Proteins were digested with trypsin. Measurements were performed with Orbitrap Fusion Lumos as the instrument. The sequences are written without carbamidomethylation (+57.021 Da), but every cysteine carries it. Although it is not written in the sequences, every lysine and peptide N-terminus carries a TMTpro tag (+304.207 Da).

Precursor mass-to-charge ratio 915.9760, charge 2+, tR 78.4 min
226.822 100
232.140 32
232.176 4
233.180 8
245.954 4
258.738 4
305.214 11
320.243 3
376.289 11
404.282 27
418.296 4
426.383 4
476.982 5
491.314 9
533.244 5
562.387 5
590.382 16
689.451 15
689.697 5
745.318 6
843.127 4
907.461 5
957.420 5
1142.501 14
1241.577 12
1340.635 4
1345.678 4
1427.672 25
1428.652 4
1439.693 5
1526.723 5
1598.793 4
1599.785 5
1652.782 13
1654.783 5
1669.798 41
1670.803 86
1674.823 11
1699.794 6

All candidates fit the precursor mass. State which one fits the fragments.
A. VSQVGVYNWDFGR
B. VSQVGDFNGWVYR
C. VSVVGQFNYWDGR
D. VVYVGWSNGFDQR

Candidate C: VSVVGQFNYWDGR. b and y ions that find a matching peak: 7 for A, 4 for B, 11 for C and 2 for D.

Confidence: 99%
Peak identities:
232.140 → y2
404.282 → b1
1427.672 → y12
590.382 → b3
689.451 → b4
1142.501 → y9
1241.577 → y10
376.289 → a1
305.214 → intact tag
491.314 → b2
957.420 → y7
907.461 → precursor-17^2
533.244 → y4
562.387 → a3
1340.635 → y11